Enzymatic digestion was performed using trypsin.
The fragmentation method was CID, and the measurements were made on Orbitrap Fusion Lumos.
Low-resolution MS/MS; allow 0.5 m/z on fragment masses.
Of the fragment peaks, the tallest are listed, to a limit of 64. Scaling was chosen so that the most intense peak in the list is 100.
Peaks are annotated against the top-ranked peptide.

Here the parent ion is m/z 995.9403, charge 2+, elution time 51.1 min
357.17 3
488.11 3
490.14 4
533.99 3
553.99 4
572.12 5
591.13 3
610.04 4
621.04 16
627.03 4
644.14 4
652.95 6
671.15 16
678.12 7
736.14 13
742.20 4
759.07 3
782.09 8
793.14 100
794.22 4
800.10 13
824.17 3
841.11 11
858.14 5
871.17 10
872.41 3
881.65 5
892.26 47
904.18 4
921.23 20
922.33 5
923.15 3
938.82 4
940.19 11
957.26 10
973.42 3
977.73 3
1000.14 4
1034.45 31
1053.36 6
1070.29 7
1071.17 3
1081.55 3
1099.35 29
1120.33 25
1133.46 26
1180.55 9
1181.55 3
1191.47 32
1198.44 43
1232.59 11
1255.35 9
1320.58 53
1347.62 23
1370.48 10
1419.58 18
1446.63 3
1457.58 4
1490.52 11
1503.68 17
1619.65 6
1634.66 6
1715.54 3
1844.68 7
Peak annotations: 533.99 [y4]; 621.04 [y5 +S]; 736.14 [y6 +D]; 793.14 [y7 +G]; 892.26 [y8 +V]; 1120.33 [y10 +EV]; 1191.47 [y11 +A]; 1320.58 [y12 +E]; 1419.58 [y13 +V]; 1490.52 [y14 +A]; 1619.65 [y15 +E]; 572.12 [b7]; 671.15 [b8 +V]; 800.10 [b9 +E]; 871.17 [b10 +A]; 1000.14 [b11 +E]; 1099.35 [b12 +V]; 1198.44 [b13 +V]; 1255.35 [b14 +G]; 1370.48 [b15 +D]; 1457.58 [b16 +S]; 1715.54 [b18 +EE]; 973.42 [y9-H2O]; 553.99 [b7-H2O]; 782.09 [b9-H2O]; 1180.55 [b13-H2O]; 794.22 [y7 isotope]; 1181.55 [b13-H2O isotope]
Sequence: AGDGAEAVEAEVVGDSEEEK
Estimated confidence: confident, 99%
Chemical formula: C80H127N21O38
Matched intensity: 65%
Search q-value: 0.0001
Measured neutral mass: 1989.866 Da